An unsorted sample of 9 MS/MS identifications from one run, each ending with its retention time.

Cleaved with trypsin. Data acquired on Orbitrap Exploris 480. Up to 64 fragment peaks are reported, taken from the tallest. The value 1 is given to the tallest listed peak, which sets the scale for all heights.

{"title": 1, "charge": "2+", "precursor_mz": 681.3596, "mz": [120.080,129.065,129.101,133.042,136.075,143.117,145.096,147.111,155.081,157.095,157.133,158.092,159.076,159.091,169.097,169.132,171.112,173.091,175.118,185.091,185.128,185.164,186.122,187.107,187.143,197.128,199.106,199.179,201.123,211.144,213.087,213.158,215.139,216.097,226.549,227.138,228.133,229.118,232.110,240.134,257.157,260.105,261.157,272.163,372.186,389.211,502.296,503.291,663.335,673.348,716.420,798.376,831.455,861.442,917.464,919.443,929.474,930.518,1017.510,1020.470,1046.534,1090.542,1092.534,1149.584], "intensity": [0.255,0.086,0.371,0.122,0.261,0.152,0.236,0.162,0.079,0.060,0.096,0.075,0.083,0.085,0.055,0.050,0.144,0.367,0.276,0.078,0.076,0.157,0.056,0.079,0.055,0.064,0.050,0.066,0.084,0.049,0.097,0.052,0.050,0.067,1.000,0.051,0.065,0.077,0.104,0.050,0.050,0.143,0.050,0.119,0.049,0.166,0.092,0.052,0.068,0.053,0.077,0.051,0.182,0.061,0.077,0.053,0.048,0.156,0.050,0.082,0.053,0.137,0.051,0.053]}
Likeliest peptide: TAVC[+57.0215]VDTIINQK (99%)
Annotation: 147.111 is y1, 389.211 is y3, 502.296 is y4, 716.420 is y6, 831.455 is y7, 930.518 is y8, 1090.542 is y9, 173.091 is b2, 272.163 is b3, 129.101 is y1-H2O, 257.157 is y2-H2O, 372.186 is y3-NH3, 155.081 is b2-H2O, 145.096 is a2, 133.042 is C(cam) immonium
Eluted at 51.3 min

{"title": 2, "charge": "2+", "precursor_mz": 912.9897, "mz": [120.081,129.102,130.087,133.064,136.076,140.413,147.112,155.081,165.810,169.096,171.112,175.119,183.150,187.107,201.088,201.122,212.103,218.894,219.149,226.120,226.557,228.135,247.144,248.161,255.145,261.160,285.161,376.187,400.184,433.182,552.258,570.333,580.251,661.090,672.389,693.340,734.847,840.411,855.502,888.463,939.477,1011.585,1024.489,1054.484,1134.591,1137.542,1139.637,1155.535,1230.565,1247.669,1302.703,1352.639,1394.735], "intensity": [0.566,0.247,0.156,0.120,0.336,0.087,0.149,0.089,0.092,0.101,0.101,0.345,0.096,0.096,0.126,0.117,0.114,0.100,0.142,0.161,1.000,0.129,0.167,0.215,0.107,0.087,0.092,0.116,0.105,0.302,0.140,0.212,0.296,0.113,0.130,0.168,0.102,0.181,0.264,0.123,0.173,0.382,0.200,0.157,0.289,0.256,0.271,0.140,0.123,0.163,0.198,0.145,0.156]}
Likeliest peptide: FVEFYGAGVTALPLANR (99%)
Annotation: 175.119 is y1, 570.333 is y5, 855.502 is y8, 1011.585 is y10, 1139.637 is y12, 1302.703 is y13, 247.144 is b2, 376.187 is b3, 219.149 is a2, 228.135 is internal AGV, 120.081 is F immonium, 136.076 is Y immonium
Eluted at 87.7 min

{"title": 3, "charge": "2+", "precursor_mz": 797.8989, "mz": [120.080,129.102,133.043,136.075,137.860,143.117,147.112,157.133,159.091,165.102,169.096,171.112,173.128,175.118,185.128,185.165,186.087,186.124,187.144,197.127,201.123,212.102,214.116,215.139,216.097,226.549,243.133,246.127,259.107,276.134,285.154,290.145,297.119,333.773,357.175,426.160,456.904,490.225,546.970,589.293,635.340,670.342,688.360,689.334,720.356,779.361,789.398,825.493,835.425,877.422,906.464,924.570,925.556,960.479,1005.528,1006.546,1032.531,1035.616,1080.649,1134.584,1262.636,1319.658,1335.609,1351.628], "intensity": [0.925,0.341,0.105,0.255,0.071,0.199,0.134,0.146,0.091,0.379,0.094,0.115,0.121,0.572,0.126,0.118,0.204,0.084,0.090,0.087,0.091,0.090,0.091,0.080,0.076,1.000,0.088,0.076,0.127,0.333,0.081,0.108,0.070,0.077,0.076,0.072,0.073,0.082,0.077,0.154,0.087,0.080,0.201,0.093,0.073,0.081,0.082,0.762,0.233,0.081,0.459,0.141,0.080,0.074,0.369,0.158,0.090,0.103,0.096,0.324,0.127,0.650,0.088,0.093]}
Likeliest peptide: FQGQEVAFVVAEDR (99%)
Annotation: 175.118 is y1, 290.145 is y2, 490.225 is y4, 589.293 is y5, 688.360 is y6, 835.425 is y7, 906.464 is y8, 1005.528 is y9, 1134.584 is y10, 1262.636 is y11, 1319.658 is y12, 276.134 is b2, 259.107 is b2-NH3, 143.117 is internal VA-CO, 171.112 is internal VA, 186.087 is internal QG, 357.175 is internal QEV, 120.080 is F immonium
Eluted at 65.7 min

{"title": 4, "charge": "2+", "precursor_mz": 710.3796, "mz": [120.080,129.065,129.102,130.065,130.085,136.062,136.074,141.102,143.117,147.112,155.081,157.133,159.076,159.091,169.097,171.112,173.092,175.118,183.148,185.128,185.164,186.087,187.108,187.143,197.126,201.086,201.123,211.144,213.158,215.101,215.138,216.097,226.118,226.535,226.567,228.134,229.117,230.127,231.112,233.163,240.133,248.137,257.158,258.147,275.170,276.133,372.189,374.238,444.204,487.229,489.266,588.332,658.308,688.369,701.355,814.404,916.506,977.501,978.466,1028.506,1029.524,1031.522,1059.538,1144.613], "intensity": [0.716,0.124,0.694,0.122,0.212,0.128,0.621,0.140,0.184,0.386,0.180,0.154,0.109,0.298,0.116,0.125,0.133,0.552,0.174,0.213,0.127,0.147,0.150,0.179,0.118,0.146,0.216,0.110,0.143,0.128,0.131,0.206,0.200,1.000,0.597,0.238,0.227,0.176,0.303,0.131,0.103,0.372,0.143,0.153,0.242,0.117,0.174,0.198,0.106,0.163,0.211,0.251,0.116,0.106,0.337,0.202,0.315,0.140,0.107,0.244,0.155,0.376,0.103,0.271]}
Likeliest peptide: QFLDSQIVDVQK (99%)
Annotation: 147.112 is y1, 275.170 is y2, 374.238 is y3, 489.266 is y4, 588.332 is y5, 916.506 is y8, 1031.522 is y9, 1144.613 is y10, 276.133 is b2, 129.102 is y1-H2O, 130.085 is y1-NH3, 257.158 is y2-H2O, 258.147 is y2-NH3, 372.189 is b3-NH3, 814.404 is b7-H2O, 1028.506 is b9-H2O, 248.137 is a2, 444.204 is internal LDSQ, 120.080 is F immonium
Eluted at 61.7 min

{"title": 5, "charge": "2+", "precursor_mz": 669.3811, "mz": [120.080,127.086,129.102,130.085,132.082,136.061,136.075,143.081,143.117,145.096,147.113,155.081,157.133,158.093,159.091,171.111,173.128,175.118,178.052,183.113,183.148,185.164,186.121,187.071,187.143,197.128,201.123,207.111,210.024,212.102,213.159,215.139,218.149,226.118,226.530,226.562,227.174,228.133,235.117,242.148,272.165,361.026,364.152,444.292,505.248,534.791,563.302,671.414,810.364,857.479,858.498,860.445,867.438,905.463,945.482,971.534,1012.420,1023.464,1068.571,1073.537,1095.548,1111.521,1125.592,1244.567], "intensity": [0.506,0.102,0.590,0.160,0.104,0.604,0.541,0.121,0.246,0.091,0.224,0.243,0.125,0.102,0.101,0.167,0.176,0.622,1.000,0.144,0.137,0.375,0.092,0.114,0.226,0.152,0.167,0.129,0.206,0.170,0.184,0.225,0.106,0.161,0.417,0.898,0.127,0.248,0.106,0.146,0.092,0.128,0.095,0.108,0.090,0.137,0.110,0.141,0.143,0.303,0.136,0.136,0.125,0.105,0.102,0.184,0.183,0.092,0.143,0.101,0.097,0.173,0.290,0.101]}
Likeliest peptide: LVGPNGEQVGIVR (99%)
Annotation: 175.118 is y1, 444.292 is y4, 671.414 is y6, 857.479 is y8, 971.534 is y9, 1068.571 is y10, 534.791 is y10++, 1125.592 is y11, 563.302 is y11++, 213.159 is b2, 158.093 is y1-NH3, 185.164 is a2
Eluted at 48.0 min

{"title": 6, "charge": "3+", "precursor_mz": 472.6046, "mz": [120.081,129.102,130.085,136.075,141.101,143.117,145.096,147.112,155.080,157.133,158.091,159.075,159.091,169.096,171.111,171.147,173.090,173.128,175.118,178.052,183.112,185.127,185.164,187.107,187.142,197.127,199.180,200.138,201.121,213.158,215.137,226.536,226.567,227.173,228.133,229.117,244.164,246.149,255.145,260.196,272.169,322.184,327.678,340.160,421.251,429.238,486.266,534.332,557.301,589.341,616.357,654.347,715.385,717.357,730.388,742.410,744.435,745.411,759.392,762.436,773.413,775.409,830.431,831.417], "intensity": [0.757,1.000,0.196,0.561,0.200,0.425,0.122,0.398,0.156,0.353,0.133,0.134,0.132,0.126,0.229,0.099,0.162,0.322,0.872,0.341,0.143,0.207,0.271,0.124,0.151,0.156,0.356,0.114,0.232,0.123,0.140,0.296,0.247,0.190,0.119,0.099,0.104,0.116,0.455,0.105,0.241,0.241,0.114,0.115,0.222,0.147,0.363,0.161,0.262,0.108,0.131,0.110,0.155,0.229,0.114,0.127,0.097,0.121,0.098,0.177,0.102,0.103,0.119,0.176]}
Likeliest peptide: IAHVILDPAGPGQK (99%)
Annotation: 147.112 is y1, 429.238 is y4, 486.266 is y5, 557.301 is y6, 654.347 is y7, 327.678 is y7++, 185.127 is b2, 322.184 is b3, 421.251 is b4, 534.332 is b5, 762.436 is b7, 129.102 is y1-H2O, 130.085 is y1-NH3, 744.435 is b7-H2O, 157.133 is a2, 340.160 is internal GPGQ
Eluted at 34.4 min

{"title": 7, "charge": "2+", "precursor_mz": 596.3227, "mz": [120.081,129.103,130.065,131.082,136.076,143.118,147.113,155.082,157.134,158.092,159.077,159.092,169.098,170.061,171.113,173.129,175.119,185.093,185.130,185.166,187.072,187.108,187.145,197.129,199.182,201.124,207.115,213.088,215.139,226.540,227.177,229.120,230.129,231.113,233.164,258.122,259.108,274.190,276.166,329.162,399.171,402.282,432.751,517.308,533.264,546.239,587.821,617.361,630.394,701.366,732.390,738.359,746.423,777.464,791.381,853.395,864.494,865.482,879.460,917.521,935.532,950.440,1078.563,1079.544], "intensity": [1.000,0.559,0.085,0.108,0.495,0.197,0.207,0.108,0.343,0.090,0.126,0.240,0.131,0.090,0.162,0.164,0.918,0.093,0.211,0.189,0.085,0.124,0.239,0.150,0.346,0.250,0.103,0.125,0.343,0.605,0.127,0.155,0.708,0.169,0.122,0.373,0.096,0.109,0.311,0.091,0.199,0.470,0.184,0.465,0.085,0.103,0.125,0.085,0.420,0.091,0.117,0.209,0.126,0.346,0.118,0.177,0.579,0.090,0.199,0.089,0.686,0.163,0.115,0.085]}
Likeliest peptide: LAQFDILDTR (99%)
Annotation: 175.119 is y1, 276.166 is y2, 617.361 is y5, 732.390 is y6, 879.460 is y7, 1078.563 is y9, 185.130 is b2, 158.092 is y1-NH3, 157.134 is a2, 120.081 is F immonium
Eluted at 72.0 min

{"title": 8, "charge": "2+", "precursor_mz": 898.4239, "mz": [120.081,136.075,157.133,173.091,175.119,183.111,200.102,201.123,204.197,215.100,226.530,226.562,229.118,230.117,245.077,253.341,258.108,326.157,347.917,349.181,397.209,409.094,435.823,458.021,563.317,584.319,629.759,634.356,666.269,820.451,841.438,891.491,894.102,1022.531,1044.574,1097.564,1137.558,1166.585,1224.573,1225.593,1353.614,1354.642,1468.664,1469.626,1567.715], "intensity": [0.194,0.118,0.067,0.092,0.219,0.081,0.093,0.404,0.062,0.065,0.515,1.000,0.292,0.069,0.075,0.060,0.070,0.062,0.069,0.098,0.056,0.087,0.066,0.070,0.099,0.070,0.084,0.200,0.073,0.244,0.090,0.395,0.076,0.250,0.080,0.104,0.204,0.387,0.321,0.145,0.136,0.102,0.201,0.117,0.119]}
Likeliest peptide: EVVDESDMASVATISSR (99%)
Annotation: 175.119 is y1, 349.181 is y3, 563.317 is y5, 634.356 is y6, 820.451 is y8, 891.491 is y9, 1022.531 is y10, 1137.558 is y11, 1224.573 is y12, 1353.614 is y13, 1468.664 is y14, 1567.715 is y15, 229.118 is b2, 201.123 is a2, 173.091 is internal AT, 245.077 is internal DE
Eluted at 61.2 min

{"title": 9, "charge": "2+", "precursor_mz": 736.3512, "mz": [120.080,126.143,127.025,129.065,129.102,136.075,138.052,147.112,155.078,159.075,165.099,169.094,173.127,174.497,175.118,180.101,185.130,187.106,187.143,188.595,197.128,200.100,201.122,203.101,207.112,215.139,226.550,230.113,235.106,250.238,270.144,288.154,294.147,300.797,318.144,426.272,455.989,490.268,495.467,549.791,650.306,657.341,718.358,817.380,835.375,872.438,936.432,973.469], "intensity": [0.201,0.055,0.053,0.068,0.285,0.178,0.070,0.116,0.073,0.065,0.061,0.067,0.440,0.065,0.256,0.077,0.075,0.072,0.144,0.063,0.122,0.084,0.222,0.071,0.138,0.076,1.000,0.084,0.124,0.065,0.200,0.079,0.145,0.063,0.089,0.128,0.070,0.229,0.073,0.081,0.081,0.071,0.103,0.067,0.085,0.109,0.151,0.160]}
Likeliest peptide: SLSFTTGQC[+57.0215]PVM[+15.9949]K (99%)
Annotation: 147.112 is y1, 294.147 is y2, 490.268 is y4, 835.375 is y7, 936.432 is y8, 201.122 is b2, 288.154 is b3, 129.102 is y1-H2O, 426.272 is y4-CH4SO, 973.469 is y9-CH4SO, 270.144 is b3-H2O, 173.127 is a2, 120.080 is F immonium
Eluted at 41.5 min